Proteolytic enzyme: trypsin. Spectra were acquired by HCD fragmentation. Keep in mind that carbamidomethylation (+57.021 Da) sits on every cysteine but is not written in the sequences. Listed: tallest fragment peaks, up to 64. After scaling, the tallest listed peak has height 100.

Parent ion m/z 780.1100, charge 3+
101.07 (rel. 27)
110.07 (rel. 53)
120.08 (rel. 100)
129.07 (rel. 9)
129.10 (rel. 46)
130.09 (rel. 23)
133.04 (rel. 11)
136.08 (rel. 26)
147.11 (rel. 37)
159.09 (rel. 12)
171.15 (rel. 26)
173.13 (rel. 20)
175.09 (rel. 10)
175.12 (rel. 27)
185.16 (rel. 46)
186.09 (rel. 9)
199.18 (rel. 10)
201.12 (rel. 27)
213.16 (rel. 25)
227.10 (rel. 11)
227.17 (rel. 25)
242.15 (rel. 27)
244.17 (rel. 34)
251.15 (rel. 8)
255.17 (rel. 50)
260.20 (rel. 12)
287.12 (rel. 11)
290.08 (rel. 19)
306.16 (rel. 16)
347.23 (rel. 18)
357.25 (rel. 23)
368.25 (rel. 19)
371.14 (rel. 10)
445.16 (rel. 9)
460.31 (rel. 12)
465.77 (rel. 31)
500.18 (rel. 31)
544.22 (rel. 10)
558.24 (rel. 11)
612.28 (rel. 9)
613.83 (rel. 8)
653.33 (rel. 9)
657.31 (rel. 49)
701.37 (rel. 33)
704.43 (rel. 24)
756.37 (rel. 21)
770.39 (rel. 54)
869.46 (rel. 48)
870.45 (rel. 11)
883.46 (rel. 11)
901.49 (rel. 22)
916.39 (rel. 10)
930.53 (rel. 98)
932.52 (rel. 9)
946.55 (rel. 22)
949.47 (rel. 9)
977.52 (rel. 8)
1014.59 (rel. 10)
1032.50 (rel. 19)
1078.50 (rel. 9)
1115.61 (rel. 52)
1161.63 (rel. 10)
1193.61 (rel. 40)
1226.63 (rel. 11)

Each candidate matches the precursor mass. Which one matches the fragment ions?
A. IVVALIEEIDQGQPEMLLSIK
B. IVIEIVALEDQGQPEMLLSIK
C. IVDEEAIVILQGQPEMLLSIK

C

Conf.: fairly confident
Fragment annotation:
101.07	imm Q
129.10	y1-H2O
130.09	y1-NH3
147.11	y1
185.16	a2
213.16	b2
260.20	y2
347.23	y3
445.16	int. DEEA
460.31	y4
465.77	y8++
657.31	b6
770.39	b7
869.46	b8
930.53	y8
1115.61	y10
1226.63	y11-NH3